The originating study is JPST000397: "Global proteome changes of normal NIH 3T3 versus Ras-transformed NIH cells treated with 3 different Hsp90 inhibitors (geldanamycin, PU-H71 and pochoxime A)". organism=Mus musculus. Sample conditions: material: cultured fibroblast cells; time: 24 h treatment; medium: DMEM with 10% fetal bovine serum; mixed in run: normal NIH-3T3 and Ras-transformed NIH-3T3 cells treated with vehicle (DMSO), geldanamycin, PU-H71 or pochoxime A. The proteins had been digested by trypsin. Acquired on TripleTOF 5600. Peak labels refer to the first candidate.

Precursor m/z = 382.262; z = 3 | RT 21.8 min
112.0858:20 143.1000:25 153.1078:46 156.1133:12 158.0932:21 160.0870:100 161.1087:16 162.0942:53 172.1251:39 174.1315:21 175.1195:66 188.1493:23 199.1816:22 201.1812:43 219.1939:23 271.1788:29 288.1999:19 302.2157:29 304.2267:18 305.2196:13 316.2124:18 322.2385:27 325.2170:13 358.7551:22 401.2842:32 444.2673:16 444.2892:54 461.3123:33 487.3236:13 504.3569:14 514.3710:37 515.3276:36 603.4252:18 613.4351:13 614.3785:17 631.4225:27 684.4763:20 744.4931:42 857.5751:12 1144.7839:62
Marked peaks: imm. R-NH3 at 112.09; y1-NH3 at 158.09; y1 at 175.12; y2-NH3 at 271.18; y2 at 288.20; b3²⁺ at 316.21; y3 at 401.28; b1 at 461.31; a2 at 504.36; y4 at 514.37; b2-NH3 at 515.33; a3 at 603.43; y5 at 613.44; b3 at 631.42; y6 at 684.48; b4 at 744.49; b5 at 857.58; prec at 1144.78
Sequence: (itraq8)-RAVLLLR (low, 50%); else (itraq8)-RAVIILR (low, 50%)
Measured neutral mass: 1143.764 Da